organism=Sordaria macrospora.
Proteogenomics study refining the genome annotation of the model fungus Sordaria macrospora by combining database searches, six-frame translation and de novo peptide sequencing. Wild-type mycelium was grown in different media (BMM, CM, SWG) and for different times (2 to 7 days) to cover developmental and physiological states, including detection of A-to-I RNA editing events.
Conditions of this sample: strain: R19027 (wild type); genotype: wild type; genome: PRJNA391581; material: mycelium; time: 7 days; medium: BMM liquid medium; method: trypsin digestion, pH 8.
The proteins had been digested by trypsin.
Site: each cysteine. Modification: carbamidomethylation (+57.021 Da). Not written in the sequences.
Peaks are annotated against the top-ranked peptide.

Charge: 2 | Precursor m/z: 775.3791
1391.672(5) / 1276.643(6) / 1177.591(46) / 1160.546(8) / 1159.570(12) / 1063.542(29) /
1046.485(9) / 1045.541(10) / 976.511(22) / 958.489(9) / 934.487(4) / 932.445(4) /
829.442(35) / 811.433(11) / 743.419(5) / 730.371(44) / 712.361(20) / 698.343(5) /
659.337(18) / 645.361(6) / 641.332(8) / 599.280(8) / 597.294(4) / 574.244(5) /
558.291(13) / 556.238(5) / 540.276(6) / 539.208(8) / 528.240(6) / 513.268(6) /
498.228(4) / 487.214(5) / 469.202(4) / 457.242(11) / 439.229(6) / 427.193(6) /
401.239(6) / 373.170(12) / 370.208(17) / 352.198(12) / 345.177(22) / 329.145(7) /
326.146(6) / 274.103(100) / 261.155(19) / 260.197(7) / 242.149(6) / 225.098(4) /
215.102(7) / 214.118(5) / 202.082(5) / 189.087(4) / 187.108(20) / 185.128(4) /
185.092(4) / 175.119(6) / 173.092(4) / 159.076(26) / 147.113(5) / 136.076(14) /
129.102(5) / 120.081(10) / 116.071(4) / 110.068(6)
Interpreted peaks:
m/z 370.208: y3
m/z 457.242: y4
m/z 558.291: y5
m/z 659.337: y6
m/z 730.371: y7
m/z 829.442: y8
m/z 976.511: y9
m/z 1063.542: y10
m/z 1177.591: y11
m/z 1276.643: y12
m/z 1391.672: y13
m/z 159.076: b2
m/z 274.103: b3
m/z 373.170: b4
m/z 487.214: b5
m/z 574.244: b6
m/z 352.198: y3-H2O
m/z 439.229: y4-H2O
m/z 540.276: y5-H2O
m/z 641.332: y6-H2O
m/z 712.361: y7-H2O
m/z 811.433: y8-H2O
m/z 958.489: y9-H2O
m/z 1045.541: y10-H2O
m/z 1159.570: y11-H2O
m/z 1160.546: y11-NH3
m/z 469.202: b5-H2O
m/z 556.238: b6-H2O
m/z 345.177: a4
m/z 173.092: internal AT
m/z 187.108: internal DV-CO
m/z 189.087: internal TS
m/z 202.082: internal NS
m/z 214.118: internal VN
m/z 215.102: internal DV
m/z 225.098: internal SH
m/z 326.146: internal TSH
m/z 329.145: internal DVN
m/z 427.193: internal TTSH
m/z 120.081: immonium F
Best match: SADVNSFVATTSHTL (0.99)
Modifications: none
Formula: C66H104N18O25
Explained intensity: 79%
Source protein: laccase (SMACR_08663, A0A8S8ZMV0)
Location: 271-285
Taxon: Sordaria macrospora
Observed mass: 1548.744 Da